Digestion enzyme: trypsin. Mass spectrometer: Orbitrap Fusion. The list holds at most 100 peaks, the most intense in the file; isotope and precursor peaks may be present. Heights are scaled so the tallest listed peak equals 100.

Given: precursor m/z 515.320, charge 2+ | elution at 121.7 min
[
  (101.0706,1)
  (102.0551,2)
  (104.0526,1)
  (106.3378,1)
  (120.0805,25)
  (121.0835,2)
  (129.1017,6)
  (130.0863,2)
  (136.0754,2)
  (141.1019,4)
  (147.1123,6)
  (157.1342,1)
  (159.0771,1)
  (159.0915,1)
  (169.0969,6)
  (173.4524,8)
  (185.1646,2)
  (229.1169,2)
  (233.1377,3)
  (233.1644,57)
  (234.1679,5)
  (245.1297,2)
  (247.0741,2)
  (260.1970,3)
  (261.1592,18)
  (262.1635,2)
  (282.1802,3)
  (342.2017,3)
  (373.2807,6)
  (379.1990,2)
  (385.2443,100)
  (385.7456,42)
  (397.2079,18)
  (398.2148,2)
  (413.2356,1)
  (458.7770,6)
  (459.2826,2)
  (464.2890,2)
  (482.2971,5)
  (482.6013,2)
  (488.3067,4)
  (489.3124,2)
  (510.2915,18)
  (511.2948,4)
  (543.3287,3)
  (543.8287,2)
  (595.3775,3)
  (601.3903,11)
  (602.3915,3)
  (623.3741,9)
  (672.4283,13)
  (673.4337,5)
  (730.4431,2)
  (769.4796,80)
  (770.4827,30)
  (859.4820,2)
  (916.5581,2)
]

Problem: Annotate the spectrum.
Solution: immonium F (120.0805), immonium F M+1 (121.0835), y(1)-H2O (129.1017), y(1)-NH3 (130.0863), internal-PA-CO (141.1019), y(1) (147.1123), internal-PA (169.0969), internal-ID (229.1169), a(2) (233.1644), a(2) M+1 (234.1679), internal-FP (245.1297), y(2) (260.1970), b(2) (261.1592), b(2) M+1 (262.1635), internal-PAI (282.1802), internal-IDI (342.2017), y(3) (373.2807), y(7)++ (385.2443), y(7)++ M+1 (385.7456), internal-PAID (397.2079), internal-PAID M+1 (398.2148), internal-AIDI (413.2356), y(8)++ (458.7770), y(8)++ M+1 (459.2826), y(4) (488.3067), y(4) M+1 (489.3124), internal-PAIDI (510.2915), internal-PAIDI M+1 (511.2948), y(5) (601.3903), y(5) M+1 (602.3915), internal-PAIDIL (623.3741), y(6) (672.4283), y(6) M+1 (673.4337), y(7) (769.4796), y(7) M+1 (770.4827)

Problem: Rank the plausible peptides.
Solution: IFPAIDILK
P(correct): 99%

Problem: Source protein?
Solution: Transcription termination factor Rho (rho, A0A3E2VT66, Enterocloster citroniae), residues 522 to 530 (not unique: other genes encoding it, 1).

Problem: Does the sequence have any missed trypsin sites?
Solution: No.

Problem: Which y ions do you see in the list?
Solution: y1, y2, y3, y4, y5, y6, y7 and y8.